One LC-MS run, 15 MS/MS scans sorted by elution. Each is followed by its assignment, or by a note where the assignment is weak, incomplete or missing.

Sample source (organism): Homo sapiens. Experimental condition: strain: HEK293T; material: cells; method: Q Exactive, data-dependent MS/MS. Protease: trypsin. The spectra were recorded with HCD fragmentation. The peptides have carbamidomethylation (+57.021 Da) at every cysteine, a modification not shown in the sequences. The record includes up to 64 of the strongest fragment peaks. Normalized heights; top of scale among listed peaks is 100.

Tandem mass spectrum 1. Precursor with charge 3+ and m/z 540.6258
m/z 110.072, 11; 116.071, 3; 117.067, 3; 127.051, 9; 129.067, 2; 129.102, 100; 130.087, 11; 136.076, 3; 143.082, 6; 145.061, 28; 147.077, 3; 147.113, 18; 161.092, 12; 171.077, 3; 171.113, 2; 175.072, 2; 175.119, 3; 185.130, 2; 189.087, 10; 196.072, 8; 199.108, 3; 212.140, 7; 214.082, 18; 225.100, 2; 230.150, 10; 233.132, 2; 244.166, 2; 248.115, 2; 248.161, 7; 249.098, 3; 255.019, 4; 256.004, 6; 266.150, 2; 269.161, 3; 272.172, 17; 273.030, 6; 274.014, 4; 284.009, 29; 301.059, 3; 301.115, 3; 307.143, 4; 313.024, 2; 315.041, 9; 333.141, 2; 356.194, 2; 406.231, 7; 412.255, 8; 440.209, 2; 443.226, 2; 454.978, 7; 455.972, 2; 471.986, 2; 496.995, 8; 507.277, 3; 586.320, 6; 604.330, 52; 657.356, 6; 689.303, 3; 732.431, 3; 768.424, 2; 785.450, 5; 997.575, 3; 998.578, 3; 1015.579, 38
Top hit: (carb)-TSSGTKPSVKPTSATK
Match probability: 99%
Molecular formula: C67H118N20O26
Monoisotopic mass: 1618.8526 Da
Bonds covered: 8 of 15
Protein: Zinc finger protein 638 (ZNF638, Q14966)
Taxon: Homo sapiens
Annotated peaks: y1 (147.113) | y2 (248.161) | y4 (406.231) | y5 (507.277) | y6 (604.330) | y7 (732.431) | y10 (1015.579) | b1 (145.061) | y1-H2O (129.102) | y1-NH3 (130.087) | y2-H2O (230.150) | y2-NH3^2 (116.071) | y6-H2O (586.320) | y10-H2O (997.575) | b2-H2O (214.082) | b3-H2O (301.115) | a1 (117.067) | internal SSGT (333.141) | internal KPSV (412.255) | y10-H2O iso1 (998.578)

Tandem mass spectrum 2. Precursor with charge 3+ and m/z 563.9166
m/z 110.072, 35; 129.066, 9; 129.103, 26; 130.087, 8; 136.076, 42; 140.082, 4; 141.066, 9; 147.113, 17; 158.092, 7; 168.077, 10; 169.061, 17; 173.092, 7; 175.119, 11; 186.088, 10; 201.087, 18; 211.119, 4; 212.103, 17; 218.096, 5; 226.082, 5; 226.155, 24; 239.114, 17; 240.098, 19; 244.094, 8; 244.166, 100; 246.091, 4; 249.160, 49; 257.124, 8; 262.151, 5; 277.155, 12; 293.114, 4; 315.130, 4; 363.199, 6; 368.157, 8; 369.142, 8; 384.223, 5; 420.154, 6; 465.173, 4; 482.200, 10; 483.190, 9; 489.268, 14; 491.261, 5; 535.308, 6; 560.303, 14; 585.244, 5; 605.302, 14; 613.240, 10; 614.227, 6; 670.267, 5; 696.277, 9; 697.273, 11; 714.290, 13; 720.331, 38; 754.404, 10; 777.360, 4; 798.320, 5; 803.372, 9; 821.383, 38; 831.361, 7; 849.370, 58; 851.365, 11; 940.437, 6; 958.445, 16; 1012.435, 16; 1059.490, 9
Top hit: QGAENMTHTCASGTPK
Match probability: 99%
Molecular formula: C66H108N22O26S2
Monoisotopic mass: 1688.7247 Da
Bonds covered: 10 of 15
Protein: Serine/threonine-protein kinase N3 (PKN3, Q6P5Z2)
Taxon: Homo sapiens
Annotated peaks: y1 (147.113) | y2 (244.166) | y5 (489.268) | y6 (560.303) | y7 (720.331) | y8 (821.383) | y9 (958.445) | y10 (1059.490) | b2 (186.088) | b3 (257.124) | y1-H2O (129.103) | y1-NH3 (130.087) | y2-H2O (226.155) | y4-H2O (384.223) | y8-H2O (803.372) | y9-H2O (940.437) | b2-H2O (168.077) | b2-NH3 (169.061) | b3-H2O (239.114) | b3-NH3 (240.098) | b4-H2O (368.157) | b4-NH3 (369.142) | b5-H2O (482.200) | b6-H2O (613.240) | b6-NH3 (614.227) | b7-H2O (714.290) | a2 (158.092) | internal GA (129.066) | internal AE-CO (173.092) | internal AE (201.087) | internal NM-CO (218.096) | internal EN-H2O (226.082) | internal EN (244.094) | internal NM (246.091) | internal AEN (315.130) | internal TCAS (420.154) | imm H (110.072)
Apparently also in the isolation window: LYEDNQTSR, charge 2, m/z 563.26; its peaks: y1 (175.119) | y2 (262.151) | b2 (277.155) | y3 (363.199) | y4 (491.261) | y5 (605.302) | y7 (849.370) | y8 (1012.435)

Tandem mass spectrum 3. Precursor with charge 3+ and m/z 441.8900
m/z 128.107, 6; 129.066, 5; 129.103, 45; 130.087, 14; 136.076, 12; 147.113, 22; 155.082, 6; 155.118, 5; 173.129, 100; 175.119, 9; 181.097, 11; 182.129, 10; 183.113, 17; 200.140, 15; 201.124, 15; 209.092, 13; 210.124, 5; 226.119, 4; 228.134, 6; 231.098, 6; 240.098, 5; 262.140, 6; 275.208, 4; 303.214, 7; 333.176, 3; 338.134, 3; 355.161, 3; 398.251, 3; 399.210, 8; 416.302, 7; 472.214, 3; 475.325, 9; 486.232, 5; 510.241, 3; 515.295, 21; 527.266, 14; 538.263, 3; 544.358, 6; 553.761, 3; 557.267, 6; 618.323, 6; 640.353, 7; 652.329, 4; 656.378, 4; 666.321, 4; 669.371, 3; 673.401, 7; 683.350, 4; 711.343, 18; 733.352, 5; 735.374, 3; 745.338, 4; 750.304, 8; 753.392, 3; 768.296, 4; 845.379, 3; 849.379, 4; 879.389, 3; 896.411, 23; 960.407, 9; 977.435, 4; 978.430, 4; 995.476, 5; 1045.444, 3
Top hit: TVQVYDREADK
Match probability: 99%
Molecular formula: C56H90N16O21
Monoisotopic mass: 1322.6466 Da
Bonds covered: 8 of 10
Protein: Kelch-like protein 36 (KLHL36, Q8N4N3)
Taxon: Homo sapiens
Annotated peaks: y1 (147.113) | y2 (262.140) | y3 (333.176) | y5 (618.323) | y6 (733.352) | y7 (896.411) | y8 (995.476) | b2 (201.124) | y1-H2O (129.103) | y1-NH3 (130.087) | y7-NH3 (879.389) | y9-NH3^2 (553.761) | b2-H2O (183.113) | a2 (173.129) | internal DREA (472.214) | imm Y (136.076)

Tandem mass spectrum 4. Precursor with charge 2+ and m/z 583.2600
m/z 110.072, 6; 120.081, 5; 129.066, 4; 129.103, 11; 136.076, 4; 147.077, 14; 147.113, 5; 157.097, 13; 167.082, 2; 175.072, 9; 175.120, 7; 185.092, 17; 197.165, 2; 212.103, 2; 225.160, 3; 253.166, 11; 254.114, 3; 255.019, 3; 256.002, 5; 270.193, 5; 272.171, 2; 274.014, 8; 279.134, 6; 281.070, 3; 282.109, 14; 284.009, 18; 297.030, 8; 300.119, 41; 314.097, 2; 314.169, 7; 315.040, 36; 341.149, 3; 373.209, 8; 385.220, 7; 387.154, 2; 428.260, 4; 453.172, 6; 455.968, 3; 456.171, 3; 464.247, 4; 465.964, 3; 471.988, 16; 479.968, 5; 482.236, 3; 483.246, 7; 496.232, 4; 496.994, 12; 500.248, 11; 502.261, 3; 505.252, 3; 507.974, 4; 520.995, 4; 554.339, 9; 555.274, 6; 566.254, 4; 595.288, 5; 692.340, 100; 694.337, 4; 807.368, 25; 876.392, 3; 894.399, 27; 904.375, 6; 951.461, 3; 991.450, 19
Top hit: SSPSDPMTTSR
Match probability: 99%
Molecular formula: C45H76N14O20S
Monoisotopic mass: 1164.5081 Da
Bonds covered: 8 of 10
Protein: RNA-binding protein Nova-1 (NOVA1, P51513)
Taxon: Homo sapiens
Annotated peaks: y1 (175.120) | y4 (464.247) | y5 (595.288) | y6 (692.340) | y7 (807.368) | y8 (894.399) | y9 (991.450) | y9^2 (496.232) | b2 (175.072) | b9 (904.375) | y8-H2O (876.392) | b3-H2O (254.114) | b4-H2O (341.149) | b5-H2O (456.171) | a2 (147.077) | internal PSD-H2O (282.109) | internal PSD (300.119) | internal SPSD (387.154)

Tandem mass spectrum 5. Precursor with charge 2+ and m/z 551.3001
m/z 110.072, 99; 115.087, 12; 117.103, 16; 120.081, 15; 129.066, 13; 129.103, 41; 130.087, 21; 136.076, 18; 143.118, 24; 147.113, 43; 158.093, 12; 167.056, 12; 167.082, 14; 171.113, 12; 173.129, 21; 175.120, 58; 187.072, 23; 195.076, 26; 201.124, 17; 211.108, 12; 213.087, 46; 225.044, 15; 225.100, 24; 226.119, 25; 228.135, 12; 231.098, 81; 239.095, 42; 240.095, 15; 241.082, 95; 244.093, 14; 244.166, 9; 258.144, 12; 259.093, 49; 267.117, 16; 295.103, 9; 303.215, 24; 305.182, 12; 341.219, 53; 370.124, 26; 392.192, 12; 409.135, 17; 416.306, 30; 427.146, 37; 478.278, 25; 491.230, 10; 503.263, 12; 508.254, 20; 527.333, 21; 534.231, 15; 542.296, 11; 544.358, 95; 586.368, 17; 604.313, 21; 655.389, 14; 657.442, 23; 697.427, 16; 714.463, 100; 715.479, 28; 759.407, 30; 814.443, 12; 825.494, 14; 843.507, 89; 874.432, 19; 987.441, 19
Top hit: EEEGIQLRK
Match probability: 70%
Other candidates: EEEGLQLRK 30%
Annotated peaks, assuming the first: y1 (147.113) | y2 (303.215) | y4 (544.358) | y5 (657.442) | y6 (714.463) | y7 (843.507) | b2 (259.093) | y1-H2O (129.103) | y1-NH3 (130.087) | y4-NH3 (527.333) | y7-H2O (825.494) | b2-H2O (241.082) | b3-H2O (370.124) | b4-H2O (427.146) | a2 (231.098) | parent-H2O^2 (542.296) | internal GI-CO (143.118) | internal GI (171.113) | internal EG (187.072)

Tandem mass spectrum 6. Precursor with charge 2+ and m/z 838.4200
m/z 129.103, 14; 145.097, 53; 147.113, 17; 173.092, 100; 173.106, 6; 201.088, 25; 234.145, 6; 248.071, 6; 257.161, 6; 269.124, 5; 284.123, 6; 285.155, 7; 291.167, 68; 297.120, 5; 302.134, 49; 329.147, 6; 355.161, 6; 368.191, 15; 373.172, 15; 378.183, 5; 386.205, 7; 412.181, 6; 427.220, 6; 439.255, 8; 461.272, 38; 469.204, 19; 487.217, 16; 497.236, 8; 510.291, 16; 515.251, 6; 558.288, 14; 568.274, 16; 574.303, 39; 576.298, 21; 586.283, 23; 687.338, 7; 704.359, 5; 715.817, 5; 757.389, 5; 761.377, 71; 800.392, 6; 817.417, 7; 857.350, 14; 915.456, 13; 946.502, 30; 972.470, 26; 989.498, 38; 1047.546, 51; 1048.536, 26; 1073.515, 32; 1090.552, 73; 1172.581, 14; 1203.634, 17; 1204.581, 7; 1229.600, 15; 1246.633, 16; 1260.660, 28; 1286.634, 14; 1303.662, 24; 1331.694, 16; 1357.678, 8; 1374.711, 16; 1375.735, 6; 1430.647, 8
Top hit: TAEAGGVTGK(carb)GQDGIGSK
Match probability: 99%
Molecular formula: C67H114N22O28
Monoisotopic mass: 1674.8173 Da
Bonds covered: 14 of 17
Protein: Poly [ADP-ribose] polymerase 1 (PARP1, P09874)
Taxon: Homo sapiens
Annotated peaks: y1 (147.113) | y2 (234.145) | y3 (291.167) | y5 (461.272) | y6 (576.298) | y7 (704.359) | y8 (761.377) | y10 (989.498) | y11 (1090.552) | y13 (1246.633) | y14 (1303.662) | y15 (1374.711) | b2 (173.092) | b3 (302.134) | b4 (373.172) | b6 (487.217) | b7 (586.283) | b8 (687.338) | b10 (915.456) | b11 (972.470) | y1-H2O (129.103) | y6-H2O (558.288) | y11-NH3 (1073.515) | y12-NH3 (1172.581) | y13-NH3 (1229.600) | y14-NH3 (1286.634) | y15-NH3 (1357.678) | b3-H2O (284.123) | b4-H2O (355.161) | b5-H2O (412.181) | b6-H2O (469.204) | b7-H2O (568.274) | a2 (145.097) | internal AE (201.088) | internal AGGV (285.155) | internal AEAG (329.147)

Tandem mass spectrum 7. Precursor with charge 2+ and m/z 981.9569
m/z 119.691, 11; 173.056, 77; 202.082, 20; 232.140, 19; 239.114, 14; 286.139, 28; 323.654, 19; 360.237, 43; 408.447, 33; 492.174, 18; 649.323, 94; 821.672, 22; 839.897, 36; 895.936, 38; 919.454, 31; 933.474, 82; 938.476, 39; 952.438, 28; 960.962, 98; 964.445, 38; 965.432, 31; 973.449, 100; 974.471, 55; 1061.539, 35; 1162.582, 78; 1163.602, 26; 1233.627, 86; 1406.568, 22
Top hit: (carb)-EINSDQATQGNISSDRGK
Match probability: 90%
Molecular formula: C76H127N27O34
Monoisotopic mass: 1961.9039 Da
Bonds covered: 8 of 17
Protein: Sister chromatid cohesion protein PDS5 homolog A (PDS5A, Q29RF7)
Taxon: Homo sapiens
Annotated peaks: y3 (360.237) | y6 (649.323) | y9 (933.474) | y10 (1061.539) | y11 (1162.582) | y12 (1233.627) | y17^2 (895.936) | b1 (173.056) | b2 (286.139) | parent-NH3^2 (973.449) | internal NS (202.082)

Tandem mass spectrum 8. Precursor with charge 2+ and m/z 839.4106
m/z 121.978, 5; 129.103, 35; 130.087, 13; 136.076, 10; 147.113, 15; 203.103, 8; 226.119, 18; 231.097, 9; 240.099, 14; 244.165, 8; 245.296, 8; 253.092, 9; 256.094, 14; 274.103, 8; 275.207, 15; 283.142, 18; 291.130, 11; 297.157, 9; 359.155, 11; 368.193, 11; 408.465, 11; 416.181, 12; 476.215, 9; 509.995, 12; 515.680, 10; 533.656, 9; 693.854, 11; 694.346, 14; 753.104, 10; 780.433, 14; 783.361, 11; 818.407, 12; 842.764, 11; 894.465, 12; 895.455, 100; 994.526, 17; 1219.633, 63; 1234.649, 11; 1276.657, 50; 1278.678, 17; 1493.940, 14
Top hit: (carb)-TEQGPQVDETQFKK
Match probability: 99%
Molecular formula: C71H112N20O27
Monoisotopic mass: 1676.8006 Da
Bonds covered: 8 of 13
Protein: Aldehyde dehydrogenase, mitochondrial (ALDH2, P05091)
Taxon: Homo sapiens
Annotated peaks: y1 (147.113) | y2 (275.207) | y6 (780.433) | y7 (895.455) | y8 (994.526) | y10 (1219.633) | y11 (1276.657) | b2 (274.103) | b7 (783.361) | y1-H2O (129.103) | y1-NH3 (130.087) | y12-H2O^2 (693.854) | y12-NH3^2 (694.346) | b2-H2O (256.094) | internal ET-CO (203.103) | internal PQ (226.119) | internal ET (231.097) | internal QGP (283.142) | internal ETQ (359.155)

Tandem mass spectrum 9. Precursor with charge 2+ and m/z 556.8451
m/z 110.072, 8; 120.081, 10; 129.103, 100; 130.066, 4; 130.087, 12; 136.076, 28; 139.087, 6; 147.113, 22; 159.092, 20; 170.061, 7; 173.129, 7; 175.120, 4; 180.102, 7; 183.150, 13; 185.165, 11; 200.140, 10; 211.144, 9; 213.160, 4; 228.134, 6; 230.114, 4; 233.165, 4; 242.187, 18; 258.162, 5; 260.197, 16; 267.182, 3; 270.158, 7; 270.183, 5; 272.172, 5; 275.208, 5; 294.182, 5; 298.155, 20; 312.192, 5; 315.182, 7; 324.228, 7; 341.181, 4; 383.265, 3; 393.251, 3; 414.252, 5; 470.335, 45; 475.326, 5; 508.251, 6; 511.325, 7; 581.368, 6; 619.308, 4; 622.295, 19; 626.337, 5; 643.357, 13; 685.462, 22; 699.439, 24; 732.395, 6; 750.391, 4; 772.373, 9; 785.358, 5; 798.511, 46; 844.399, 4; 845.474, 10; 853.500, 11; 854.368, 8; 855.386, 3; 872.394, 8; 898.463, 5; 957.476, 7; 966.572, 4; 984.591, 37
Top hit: KWVTQPLLK
Match probability: 99%
Molecular formula: C54H89N13O12
Monoisotopic mass: 1111.6754 Da
Bonds covered: 6 of 8
Protein: DNA mismatch repair protein Msh3 (MSH3, P20585)
Taxon: Homo sapiens
Annotated peaks: y1 (147.113) | y2 (260.197) | y4 (470.335) | y6 (699.439) | y7 (798.511) | y8 (984.591) | b2 (315.182) | b3 (414.252) | b5 (643.357) | b7 (853.500) | b8 (966.572) | y1-H2O (129.103) | y1-NH3 (130.087) | y2-H2O (242.187) | y5-NH3 (581.368) | b2-NH3 (298.155) | b5-NH3 (626.337) | internal PLL (324.228) | imm W (159.092)

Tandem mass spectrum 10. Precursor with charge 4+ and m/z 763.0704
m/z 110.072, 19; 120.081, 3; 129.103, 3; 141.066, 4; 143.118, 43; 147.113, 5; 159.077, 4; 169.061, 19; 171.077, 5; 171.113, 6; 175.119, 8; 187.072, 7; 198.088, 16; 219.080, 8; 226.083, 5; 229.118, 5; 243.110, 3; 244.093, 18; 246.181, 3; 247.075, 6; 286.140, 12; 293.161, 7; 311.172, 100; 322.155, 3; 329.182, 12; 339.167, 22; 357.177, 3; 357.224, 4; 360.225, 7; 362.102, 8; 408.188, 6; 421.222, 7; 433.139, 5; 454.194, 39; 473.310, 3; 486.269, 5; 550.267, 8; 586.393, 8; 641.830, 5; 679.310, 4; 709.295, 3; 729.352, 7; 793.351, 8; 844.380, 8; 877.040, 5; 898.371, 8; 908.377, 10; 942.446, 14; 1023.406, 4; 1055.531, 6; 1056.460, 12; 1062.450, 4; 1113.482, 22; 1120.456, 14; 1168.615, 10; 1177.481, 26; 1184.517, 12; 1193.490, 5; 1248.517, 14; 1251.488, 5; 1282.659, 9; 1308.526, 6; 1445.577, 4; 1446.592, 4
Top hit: EGGIDMDAFQEREEGHAGPDDNEEVM(ox)R
Match probability: 99%
Molecular formula: C122H185N37O51S2
Monoisotopic mass: 3048.2462 Da
Bonds covered: 15 of 26
Protein: General transcription factor IIE subunit 1 (GTF2E1, P29083)
Taxon: Homo sapiens
Annotated peaks: y1 (175.119) | y2 (322.155) | y3 (421.222) | y4 (550.267) | y5 (679.310) | y6 (793.351) | y7 (908.377) | y8 (1023.406) | y9 (1120.456) | y10 (1177.481) | y11 (1248.517) | y23^3 (898.371) | b2 (187.072) | b3 (244.093) | b4 (357.177) | b11 (1193.490) | y3-CH4SO (357.224) | y4-CH4SO (486.269) | y6-CH4SO (729.352) | y7-CH4SO (844.380) | y9-CH4SO (1056.460) | y10-CH4SO (1113.482) | y11-CH4SO (1184.517) | b2-H2O (169.061) | b3-H2O (226.083) | b4-H2O (339.167) | b5-H2O (454.194) | b20-H2O^2 (1062.450) | a2 (159.077) | a4 (329.182) | internal GID (286.140) | internal DMD (362.102) | internal DMDA (433.139) | imm H (110.072) | imm F (120.081)

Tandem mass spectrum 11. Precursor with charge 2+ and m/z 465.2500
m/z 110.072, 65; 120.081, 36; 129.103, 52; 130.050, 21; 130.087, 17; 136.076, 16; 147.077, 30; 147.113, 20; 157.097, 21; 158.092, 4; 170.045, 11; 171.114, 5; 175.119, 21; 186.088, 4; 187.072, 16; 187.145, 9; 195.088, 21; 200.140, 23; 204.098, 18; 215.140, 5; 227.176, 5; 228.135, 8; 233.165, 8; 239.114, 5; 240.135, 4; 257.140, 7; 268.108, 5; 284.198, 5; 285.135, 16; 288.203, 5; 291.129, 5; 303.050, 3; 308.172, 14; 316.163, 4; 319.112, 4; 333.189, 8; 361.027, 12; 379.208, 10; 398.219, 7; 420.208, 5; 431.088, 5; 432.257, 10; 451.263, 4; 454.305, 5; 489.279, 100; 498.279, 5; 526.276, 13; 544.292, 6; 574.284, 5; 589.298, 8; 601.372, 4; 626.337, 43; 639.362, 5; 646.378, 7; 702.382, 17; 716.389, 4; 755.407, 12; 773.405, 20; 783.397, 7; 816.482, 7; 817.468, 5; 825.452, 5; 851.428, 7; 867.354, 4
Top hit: (carb)-IFHGVGTR
Match probability: 99%
Molecular formula: C41H64N14O11
Monoisotopic mass: 928.4879 Da
Bonds covered: 6 of 7
Protein: Mediator of DNA damage checkpoint protein 1 (MDC1, Q14676)
Taxon: Homo sapiens
Annotated peaks: y1 (175.119) | y3 (333.189) | y4 (432.257) | y5 (489.279) | y6 (626.337) | y7 (773.405) | b1 (157.097) | y1-NH3 (158.092) | y3-NH3 (316.163) | a1 (129.103) | internal HG (195.088) | internal FH-CO (257.140) | internal FH (285.135) | imm H (110.072) | imm F (120.081)

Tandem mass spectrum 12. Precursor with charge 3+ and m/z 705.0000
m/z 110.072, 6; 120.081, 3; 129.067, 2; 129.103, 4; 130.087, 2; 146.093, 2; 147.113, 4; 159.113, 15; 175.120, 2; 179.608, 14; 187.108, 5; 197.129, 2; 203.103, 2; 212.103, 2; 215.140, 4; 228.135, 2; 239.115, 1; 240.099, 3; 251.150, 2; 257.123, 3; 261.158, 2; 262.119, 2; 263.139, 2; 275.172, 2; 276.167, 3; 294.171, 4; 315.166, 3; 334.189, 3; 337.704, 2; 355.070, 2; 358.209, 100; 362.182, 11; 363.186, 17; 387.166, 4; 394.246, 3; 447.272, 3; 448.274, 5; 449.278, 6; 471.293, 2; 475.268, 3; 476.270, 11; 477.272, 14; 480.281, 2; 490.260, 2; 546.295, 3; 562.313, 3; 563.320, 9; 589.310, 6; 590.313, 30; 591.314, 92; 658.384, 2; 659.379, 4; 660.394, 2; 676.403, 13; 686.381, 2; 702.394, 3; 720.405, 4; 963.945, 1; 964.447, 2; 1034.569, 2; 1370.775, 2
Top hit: SVQQFLAMCDRGETSQGAK
Match probability: 90%
Molecular formula: C86H141N27O31S2
Monoisotopic mass: 2111.9728 Da
Bonds covered: 6 of 18
Protein: Ubiquitin carboxyl-terminal hydrolase 54 (USP54, Q70EL1)
Taxon: Homo sapiens
Annotated peaks: y1 (147.113) | y3 (275.172) | y5 (490.260) | y6 (591.314) | y17^2 (963.945) | b2 (187.108) | b3 (315.166) | y1-H2O (129.103) | y1-NH3 (130.087) | a2 (159.113) | internal QGA (257.123) | imm F (120.081) | y17^2 iso1 (964.447)

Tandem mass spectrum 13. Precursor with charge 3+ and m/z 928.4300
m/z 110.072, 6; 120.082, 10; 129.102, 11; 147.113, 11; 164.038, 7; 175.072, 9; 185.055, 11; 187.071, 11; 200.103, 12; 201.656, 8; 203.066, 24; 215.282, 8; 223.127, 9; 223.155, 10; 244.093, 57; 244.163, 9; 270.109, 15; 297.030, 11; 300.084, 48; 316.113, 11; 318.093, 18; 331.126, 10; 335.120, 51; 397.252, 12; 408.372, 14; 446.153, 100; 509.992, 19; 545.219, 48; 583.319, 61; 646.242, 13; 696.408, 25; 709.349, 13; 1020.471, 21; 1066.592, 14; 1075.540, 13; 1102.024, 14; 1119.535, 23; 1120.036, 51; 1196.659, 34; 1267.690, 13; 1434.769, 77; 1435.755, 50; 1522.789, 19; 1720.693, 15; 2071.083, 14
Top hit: DSDQVAQSDGEESPAAEEQLLGEHIK via the M+1 peak
Match probability: 90%
Molecular formula: C114H180N32O49
Monoisotopic mass: 2781.2577 Da
Bonds covered: 10 of 25
Protein: Protein transport protein Sec31A (SEC31A, O94979)
Taxon: Homo sapiens
Annotated peaks: y1 (147.113) | y3 (397.252) | y5 (583.319) | y6 (696.408) | y9 (1066.592) | y13 (1434.769) | y21^2 (1119.535) | b2 (203.066) | b3 (318.093) | b4 (446.153) | b5 (545.219) | y1-H2O (129.102) | b2-H2O (185.055) | b3-H2O (300.084) | a2 (175.072) | internal GE (187.071) | internal AQ (200.103) | internal DQ (244.093) | internal GEE (316.113) | internal SDQ (331.126) | imm H (110.072) | y21^2 iso1 (1120.036)

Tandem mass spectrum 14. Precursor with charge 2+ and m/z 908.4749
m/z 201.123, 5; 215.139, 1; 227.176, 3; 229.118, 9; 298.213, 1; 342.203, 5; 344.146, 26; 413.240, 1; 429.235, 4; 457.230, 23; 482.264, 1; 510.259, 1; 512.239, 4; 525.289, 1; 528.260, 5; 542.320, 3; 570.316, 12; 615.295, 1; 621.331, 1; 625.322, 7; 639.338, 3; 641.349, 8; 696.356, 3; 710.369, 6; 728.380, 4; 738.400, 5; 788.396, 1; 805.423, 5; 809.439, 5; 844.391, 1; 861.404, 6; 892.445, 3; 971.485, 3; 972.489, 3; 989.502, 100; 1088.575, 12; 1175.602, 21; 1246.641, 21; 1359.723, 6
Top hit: DLDLLASVPSPSSSGSRK
Match probability: 99%
Molecular formula: C76H130N22O29
Monoisotopic mass: 1814.9374 Da
Bonds covered: 10 of 17
Protein: Stromal membrane-associated protein 2 (SMAP2, Q8WU79)
Taxon: Homo sapiens
Annotated peaks: y6 (621.331) | y8 (805.423) | y9 (892.445) | y10 (989.502) | y11 (1088.575) | y12 (1175.602) | y13 (1246.641) | y14 (1359.723) | b2 (229.118) | b3 (344.146) | b4 (457.230) | b5 (570.316) | b6 (641.349) | b7 (728.380) | y8-NH3 (788.396) | y10-H2O (971.485) | b7-H2O (710.369) | b8-H2O (809.439) | a2 (201.123) | a4 (429.235) | a5 (542.320) | internal LL (227.176) | internal LLA (298.213) | internal LDL (342.203) | internal DLLA (413.240) | y10-H2O iso1 (972.489)

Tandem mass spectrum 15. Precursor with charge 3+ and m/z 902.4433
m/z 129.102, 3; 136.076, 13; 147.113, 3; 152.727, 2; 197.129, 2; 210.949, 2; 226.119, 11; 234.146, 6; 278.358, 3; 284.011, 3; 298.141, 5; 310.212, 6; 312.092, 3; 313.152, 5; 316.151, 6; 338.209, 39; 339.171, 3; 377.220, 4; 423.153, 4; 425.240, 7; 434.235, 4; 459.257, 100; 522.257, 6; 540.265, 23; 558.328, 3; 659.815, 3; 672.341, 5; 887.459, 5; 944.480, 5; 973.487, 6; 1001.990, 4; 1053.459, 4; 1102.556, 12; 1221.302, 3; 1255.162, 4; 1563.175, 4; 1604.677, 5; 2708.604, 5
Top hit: (pyro)-QLLSDYGPPSLGYTQGTGNSQVPQSK
Match probability: 90%
Molecular formula: C118H181N31O42
Monoisotopic mass: 2704.2980 Da
Bonds covered: 12 of 25
Protein: Cyclin-dependent kinase 2-associated protein 1 (CDK2AP1, O14519)
Taxon: Homo sapiens
Annotated peaks: y1 (147.113) | y2 (234.146) | y4 (459.257) | y5 (558.328) | y8 (887.459) | y9 (944.480) | y11 (1102.556) | y19^2 (973.487) | y20^2 (1001.990) | b3 (338.209) | b4 (425.240) | b5 (540.265) | y1-H2O (129.102) | b5-H2O (522.257) | a2 (197.129) | a3 (310.212) | internal PQ (226.119) | internal LSD-H2O (298.141) | internal PQS (313.152) | internal LSD (316.151) | internal SDYG (423.153) | imm Y (136.076)